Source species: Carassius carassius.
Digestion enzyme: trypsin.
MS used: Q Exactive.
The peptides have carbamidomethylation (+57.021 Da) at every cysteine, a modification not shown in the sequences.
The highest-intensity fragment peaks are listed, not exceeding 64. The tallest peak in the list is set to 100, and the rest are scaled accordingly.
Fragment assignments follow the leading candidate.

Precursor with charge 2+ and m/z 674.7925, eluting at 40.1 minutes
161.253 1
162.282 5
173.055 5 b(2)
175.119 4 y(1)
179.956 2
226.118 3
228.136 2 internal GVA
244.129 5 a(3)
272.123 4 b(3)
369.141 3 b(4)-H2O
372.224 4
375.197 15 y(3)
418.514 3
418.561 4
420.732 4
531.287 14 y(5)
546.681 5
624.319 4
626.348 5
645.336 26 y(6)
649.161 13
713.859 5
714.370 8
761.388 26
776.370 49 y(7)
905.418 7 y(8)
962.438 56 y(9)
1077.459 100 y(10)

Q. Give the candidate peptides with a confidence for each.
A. DGVDGEMNGVAER
Conf.: 99%